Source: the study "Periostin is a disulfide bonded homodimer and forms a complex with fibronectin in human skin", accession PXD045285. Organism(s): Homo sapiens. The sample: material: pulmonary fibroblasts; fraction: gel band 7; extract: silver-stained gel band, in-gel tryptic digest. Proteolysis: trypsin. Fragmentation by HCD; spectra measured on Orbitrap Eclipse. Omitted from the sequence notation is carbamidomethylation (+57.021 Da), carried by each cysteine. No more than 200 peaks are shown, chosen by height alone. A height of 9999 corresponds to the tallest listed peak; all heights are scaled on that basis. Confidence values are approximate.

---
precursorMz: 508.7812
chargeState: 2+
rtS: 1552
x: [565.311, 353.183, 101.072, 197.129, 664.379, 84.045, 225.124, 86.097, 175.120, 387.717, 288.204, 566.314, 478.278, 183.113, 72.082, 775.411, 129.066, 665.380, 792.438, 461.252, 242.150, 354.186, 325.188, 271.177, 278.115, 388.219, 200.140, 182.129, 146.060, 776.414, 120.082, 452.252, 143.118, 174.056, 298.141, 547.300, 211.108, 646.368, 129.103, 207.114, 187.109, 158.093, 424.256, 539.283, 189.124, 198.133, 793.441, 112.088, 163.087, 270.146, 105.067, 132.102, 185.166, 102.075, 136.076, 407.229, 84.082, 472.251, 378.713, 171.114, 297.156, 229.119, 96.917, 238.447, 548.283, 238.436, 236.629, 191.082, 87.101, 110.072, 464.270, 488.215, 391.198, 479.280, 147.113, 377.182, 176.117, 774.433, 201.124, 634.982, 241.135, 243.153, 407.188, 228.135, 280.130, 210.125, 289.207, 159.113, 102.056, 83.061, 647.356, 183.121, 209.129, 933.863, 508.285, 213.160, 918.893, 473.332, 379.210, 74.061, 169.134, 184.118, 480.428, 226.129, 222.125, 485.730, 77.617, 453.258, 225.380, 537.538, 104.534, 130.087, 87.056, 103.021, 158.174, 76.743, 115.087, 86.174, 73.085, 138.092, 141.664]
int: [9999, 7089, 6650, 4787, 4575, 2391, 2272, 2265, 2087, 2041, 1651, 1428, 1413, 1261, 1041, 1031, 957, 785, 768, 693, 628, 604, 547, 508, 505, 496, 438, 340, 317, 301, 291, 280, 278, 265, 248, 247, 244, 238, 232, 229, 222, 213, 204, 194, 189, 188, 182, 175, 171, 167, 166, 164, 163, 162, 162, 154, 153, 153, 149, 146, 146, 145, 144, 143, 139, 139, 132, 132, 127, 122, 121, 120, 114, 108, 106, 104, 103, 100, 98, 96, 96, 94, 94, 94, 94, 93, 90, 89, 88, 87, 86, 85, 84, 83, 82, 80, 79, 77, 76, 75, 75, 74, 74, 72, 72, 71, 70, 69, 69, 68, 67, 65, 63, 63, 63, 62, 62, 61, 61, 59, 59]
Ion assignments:
a1+: 84.045
imm(K-NH3): 84.082
imm(L/I): 86.097
imm(N): 87.056
imm(L/I) 13C: 87.101
imm(Q): 101.072
imm(Q) 13C: 102.075
imm(F): 120.082
y1-H2O+: 129.103
y1-NH3+: 130.087
y1+: 147.113
a2+: 197.129
a2+ 13C: 198.133
b2-H2O+: 207.114
b2+: 225.124
b2+ 13C: 226.129
internal LQ: 242.150
internal LQ 13C: 243.153
a3+: 325.188
b3+: 353.183
b3+ 13C: 354.186
y5-NH3+: 647.356
y5+: 664.379
y5+ 13C: 665.380
y6-NH3+: 775.411
y6-NH3+ 13C: 776.414
y6+: 792.438
y6+ 13C: 793.441
Top hit: (pyro)-QLQNKQFK - 70%